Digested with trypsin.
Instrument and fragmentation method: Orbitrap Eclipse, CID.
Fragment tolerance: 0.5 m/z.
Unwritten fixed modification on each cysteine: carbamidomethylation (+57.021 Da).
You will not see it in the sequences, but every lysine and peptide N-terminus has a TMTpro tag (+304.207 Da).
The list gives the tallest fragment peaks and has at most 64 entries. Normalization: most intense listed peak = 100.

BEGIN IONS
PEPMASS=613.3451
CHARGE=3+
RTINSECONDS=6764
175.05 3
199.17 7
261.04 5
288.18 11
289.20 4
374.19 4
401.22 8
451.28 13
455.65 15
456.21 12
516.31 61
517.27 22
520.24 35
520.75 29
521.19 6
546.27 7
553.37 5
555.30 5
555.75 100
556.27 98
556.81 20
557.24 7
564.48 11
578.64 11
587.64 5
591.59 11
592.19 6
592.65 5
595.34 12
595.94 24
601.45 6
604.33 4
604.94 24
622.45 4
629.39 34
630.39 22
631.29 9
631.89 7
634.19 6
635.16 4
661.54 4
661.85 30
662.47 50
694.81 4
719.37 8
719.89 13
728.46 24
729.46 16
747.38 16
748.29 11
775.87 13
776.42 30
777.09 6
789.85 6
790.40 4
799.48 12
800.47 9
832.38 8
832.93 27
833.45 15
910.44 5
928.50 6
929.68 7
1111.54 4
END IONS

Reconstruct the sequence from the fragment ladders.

Precursor m/z 613.3451, charge 3+, neutral mass 1837.013 Da.

y ladder as read from the C-terminus, with water plus a proton (19.018) as the base:
y1 175.05: +156.03 = R
y2 288.18: +113.13 = L/I
y3 401.22: +113.04 = L/I
y4 516.31: +115.09 = D
y5 629.39: +113.08 = L/I
y6 728.46: +99.07 = V
y7 799.48: +71.02 = A
y8 928.50: +129.02 = E
From: last y ion; to: whole peptide (MH+); difference: 909.52 = an unread stretch

Start at 1.007 (a proton) and follow the b series from the N-terminus:
b? 634.19: +633.18 = an unread stretch
b? 747.38: +113.19 = L/I
b? 910.44: +163.06 = Y

Reading, N- to C-terminus: {633.18}LYEAVLDLLR (unresolved stretches are given as masses). L stands for leucine or isoleucine, which have the same mass.

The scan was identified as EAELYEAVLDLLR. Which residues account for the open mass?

(tmtpro)-EAE weighs 633.329, for the gap of 633.18.
Peptide mass: 1837.016 Da (calculated).

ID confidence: firm
Labelled peaks: y1 +R (175.05), y2 +L (288.18), y3 +L (401.22), y4 +D (516.31), y5 +L (629.39), y6 +V (728.46), y7 +A (799.48), y8 +E (928.50), y9^2+ +Y (546.27), b3 +EAE (634.19), b4 +L (747.38), b5 +Y (910.44), b6^2+ +E (520.24), b7^2+ +A (555.75), b9^2+ +VL (661.85), b11^2+ +DL (775.87), b12^2+ +L (832.93), b10^2+ or a4 (719.37), y4 iso1 (517.27)